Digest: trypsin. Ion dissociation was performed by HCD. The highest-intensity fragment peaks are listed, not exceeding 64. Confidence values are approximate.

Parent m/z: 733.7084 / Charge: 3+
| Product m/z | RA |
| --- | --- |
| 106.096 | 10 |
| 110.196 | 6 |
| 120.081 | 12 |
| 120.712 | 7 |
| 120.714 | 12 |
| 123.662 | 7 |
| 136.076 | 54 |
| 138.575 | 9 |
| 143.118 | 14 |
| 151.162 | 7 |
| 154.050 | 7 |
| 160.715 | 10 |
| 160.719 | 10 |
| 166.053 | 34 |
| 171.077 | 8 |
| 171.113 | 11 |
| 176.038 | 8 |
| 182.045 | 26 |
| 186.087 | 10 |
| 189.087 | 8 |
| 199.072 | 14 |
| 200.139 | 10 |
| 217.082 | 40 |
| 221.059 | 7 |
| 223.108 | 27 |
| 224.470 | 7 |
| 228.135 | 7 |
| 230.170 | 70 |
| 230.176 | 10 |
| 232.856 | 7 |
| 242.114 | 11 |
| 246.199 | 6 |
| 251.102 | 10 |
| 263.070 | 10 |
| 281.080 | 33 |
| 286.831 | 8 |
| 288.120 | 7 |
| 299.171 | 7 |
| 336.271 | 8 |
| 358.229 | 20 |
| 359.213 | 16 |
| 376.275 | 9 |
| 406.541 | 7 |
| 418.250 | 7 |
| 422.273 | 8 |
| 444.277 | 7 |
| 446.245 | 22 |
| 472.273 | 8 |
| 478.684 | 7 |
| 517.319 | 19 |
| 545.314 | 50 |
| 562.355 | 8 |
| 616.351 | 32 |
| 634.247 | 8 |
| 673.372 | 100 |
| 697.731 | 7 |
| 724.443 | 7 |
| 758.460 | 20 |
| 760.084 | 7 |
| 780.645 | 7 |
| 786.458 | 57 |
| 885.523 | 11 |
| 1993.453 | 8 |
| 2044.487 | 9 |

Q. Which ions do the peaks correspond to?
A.
166.053,y1 +M(ox)
281.080,y2 +D
359.213,b1 +(tmt)-E
446.245,b2 +S
545.314,b3 +V
616.351,b4 +A
673.372,b5 +G
786.458,b6 +L
885.523,b7 +V
217.082,y2-64
263.070,y2-18
418.250,a2
517.319,a3
758.460,a6
143.118,internal VA-28
171.113,internal VA
186.087,internal AN
200.139,internal NI-28
223.108,internal SY-28
228.135,internal NI
251.102,internal SY
288.120,internal DTA
299.171,internal ANI
136.076,Imm-Y
230.170,cleaved tag

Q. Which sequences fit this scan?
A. (tmt)-ESVAGLVSYDTANIVGLDM(ox)
Reliability: 99%

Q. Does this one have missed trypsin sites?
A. Zero.

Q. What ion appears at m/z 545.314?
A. m/z: 545.314 | Ion: b3 | Description: the first 3 residues (ESV), charge 1+

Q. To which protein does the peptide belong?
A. Identity crisis (idc, Q9VDQ3), residues 503 to 521.